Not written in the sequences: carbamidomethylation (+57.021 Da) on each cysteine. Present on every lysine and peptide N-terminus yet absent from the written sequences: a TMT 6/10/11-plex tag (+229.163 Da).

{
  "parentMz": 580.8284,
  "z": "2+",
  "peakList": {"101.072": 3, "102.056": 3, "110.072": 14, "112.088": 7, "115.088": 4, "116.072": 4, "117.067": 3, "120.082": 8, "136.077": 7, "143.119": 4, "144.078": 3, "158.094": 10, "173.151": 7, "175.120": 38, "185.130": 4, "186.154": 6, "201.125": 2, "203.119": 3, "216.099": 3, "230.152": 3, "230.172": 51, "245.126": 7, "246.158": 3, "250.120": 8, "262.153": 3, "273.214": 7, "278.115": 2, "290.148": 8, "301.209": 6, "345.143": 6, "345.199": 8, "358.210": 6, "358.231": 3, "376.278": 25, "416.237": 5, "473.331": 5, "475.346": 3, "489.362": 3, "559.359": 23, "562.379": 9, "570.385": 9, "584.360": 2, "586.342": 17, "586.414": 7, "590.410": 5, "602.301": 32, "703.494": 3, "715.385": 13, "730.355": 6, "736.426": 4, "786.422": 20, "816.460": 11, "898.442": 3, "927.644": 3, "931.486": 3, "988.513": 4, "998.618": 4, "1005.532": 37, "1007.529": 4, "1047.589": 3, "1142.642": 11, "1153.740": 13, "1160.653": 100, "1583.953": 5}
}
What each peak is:
112.088 immonium R-NH3
158.094 y1-NH3
175.120 y1
230.172 tag ion
245.126 y2-NH3
262.153 y2
345.199 b1
358.210 y3-NH3
416.237 b2
559.359 y5
602.301 b4
715.385 b5
786.422 b6
816.460 y8
1160.653 prec
Proposed sequence: DAADLALSR
Match confidence: 0.99
Alternatives: nothing close
Molecular formula: C46[13C]4H86N13[15N]O17; Monoisotopic mass: 1159.6400 Da; Protein match: Succinate dehydrogenase flavoprotein subunit (sdhA, Q0K8F9); Protein positions: 439-447; Organism: Cupriavidus necator; Cleavage: one end was not made by the enzyme; Order not shown by the fragments: A3-D4

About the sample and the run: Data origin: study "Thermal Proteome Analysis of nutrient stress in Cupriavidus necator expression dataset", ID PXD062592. Species: Cupriavidus necator H16. Cells lysed in urea or heated over a 30–100 °C gradient then lysed; tryptic digestion, TMT-10plex labelling for thermal profiling; nano-LC C18, 300 min gradient; Q Exactive positive mode, top-12 DDA HCD; MaxQuant search. Digestion enzyme: trypsin. The mass spectrometer was Q Exactive. Multiply charged fragments may be listed at their singly charged m/z, since the data were charge-deconvoluted.